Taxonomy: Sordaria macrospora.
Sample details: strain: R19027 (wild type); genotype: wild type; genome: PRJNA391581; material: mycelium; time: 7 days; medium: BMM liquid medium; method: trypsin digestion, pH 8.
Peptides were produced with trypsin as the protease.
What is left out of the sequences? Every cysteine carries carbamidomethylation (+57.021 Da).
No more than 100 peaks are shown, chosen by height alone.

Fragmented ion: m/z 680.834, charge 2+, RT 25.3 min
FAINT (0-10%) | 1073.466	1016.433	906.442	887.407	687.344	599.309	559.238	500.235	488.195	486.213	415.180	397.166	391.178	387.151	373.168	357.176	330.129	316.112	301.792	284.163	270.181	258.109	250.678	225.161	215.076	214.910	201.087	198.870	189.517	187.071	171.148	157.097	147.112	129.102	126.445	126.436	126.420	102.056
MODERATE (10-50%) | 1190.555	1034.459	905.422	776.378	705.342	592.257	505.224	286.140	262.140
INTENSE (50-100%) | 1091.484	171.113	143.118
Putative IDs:
- AVVGEEALSNEDK (confidence 99%)
Modified residues: none; Calculated mass: 1359.6518 Da; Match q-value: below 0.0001; Protein match: Vacuolar proton pump subunit B (SMACR_06242, A0A8S8ZRD6); Protein positions: 412-424; Neutral mass: 1359.653 Da; Order not shown by the fragments: A1-V2
Fragment matches: 147.112 -> y1+; 262.140 -> y2+; 391.178 -> y3+; 505.224 -> y4+; 592.257 -> y5+; 705.342 -> y6+; 776.378 -> y7+; 905.422 -> y8+; 1034.459 -> y9+; 1091.484 -> y10+; 1190.555 -> y11+; 171.113 -> b2+; 270.181 -> b3+; 129.102 -> y1-H2O+; 373.168 -> y3-H2O+; 488.195 -> y4-NH3+; 887.407 -> y8-H2O+; 1073.466 -> y10-H2O+; 143.118 -> a2+; 157.097 -> int. VG; 187.071 -> int. GE; 201.087 -> int. EA; 286.140 -> int. VGE; 316.112 -> int. GEE; 330.129 -> int. EEA; 387.151 -> int. GEEA; 415.180 -> int. VGEE; 102.056 -> imm(E)